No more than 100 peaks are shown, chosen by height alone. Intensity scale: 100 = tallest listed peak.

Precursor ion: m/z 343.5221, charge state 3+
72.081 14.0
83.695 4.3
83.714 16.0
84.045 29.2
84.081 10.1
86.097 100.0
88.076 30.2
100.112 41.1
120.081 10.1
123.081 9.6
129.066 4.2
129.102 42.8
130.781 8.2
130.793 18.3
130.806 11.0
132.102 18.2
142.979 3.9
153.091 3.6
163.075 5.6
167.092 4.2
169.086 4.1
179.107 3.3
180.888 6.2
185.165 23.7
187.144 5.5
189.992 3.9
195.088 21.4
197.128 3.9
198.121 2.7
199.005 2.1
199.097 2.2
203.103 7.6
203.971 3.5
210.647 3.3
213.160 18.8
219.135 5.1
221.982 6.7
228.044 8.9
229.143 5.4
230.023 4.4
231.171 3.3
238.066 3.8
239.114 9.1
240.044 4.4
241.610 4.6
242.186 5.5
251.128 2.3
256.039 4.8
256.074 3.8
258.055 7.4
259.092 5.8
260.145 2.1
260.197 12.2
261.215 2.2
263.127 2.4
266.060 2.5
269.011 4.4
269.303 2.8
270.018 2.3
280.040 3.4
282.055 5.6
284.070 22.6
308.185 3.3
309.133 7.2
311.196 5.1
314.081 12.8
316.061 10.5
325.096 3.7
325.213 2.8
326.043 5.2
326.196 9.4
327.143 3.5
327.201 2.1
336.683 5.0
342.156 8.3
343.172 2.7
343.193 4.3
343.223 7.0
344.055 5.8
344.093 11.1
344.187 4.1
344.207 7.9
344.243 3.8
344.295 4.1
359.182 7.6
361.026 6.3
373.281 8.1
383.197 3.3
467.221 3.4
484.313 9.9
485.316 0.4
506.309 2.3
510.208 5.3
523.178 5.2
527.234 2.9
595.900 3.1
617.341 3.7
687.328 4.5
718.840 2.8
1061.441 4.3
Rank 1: GHFQGEIKL
Match confidence: confident, 99%
Modifications: none
Matched intensity: 29%
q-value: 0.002
Protein match: Phosphatidylinositol 3,4,5-trisphosphate 5-phosphatase 1 (INPP5D, Q92835)
Taxon: Homo sapiens
Stretches of unproven order: G1-H2, F3-G5
Ion assignments:
| m/z | ion |
|---|---|
| 132.102 | y1 |
| 260.197 | y2 |
| 373.281 | y3 |
| 187.144 | y3 2+ |
| 195.088 | b2 |
| 527.234 | b5 |
| 242.186 | y2-H2O |
| 484.313 | y4-H2O |
| 510.208 | b5-NH3 |
| 167.092 | a2 |
| 84.045 | imm(E-H2O) |
| 84.081 | imm(K-NH3) |
| 86.097 | imm(L/I) |
| 120.081 | imm(F) |
| 485.316 | y4-H2O isotope |

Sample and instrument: Source organism: Homo sapiens. The sample: material: lung tumor tissue; clinical group: non-small cell lung carcinoma; extract: MHC class I immunoprecipitation (W6/32), eluted peptides. The peptides were not produced by a protease digestion step. The mass spectrometer used for acquisition was orbitrap.